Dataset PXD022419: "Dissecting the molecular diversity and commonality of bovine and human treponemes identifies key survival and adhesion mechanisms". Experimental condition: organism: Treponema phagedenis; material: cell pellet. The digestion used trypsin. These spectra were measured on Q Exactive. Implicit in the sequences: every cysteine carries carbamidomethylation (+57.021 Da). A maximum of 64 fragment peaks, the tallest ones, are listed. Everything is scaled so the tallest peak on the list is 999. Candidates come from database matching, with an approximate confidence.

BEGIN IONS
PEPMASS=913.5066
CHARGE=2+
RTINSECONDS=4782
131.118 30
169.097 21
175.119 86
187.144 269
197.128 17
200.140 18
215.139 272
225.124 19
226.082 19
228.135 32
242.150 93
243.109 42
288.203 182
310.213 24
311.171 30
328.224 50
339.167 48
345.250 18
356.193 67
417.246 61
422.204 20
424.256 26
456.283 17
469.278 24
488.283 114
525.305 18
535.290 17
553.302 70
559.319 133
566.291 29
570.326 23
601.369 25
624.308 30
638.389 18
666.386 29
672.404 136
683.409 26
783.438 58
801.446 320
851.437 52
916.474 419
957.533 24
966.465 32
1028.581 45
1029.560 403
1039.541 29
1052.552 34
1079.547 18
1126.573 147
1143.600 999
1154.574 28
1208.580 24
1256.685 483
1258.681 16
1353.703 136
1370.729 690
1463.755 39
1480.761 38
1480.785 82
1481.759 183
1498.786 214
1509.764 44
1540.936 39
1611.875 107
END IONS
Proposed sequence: TLLQNLNLDELAAELR [tentative]; TLLQNINLDELAAELR [tentative]
Leucine and isoleucine cannot be told apart here.
Annotation (first sequence): 175.119 = y1, 187.144 = a2, 197.128 = b2-18, 200.140 = int. NL-28, 215.139 = b2, 228.135 = int. NL, 242.150 = int. LQ, 243.109 = int. QN, 288.203 = y2, 310.213 = b3-18, 328.224 = b3, 356.193 = int. LQN, 417.246 = y3, 456.283 = b4, 469.278 = int. LLQN, 488.283 = y4, 553.302 = b5-17, 559.319 = y5, 570.326 = b5, 666.386 = b6-17, 672.404 = y6, 683.409 = b6, 783.438 = y7-18, 801.446 = y7, 916.474 = y8, 1029.560 = y9, 1126.573 = y10-17, 1143.600 = y10, 1256.685 = y11, 1353.703 = y12-17, 1370.729 = y12, 1480.785 = y13-18, 1481.759 = y13-17, 1498.786 = y13, 1611.875 = y14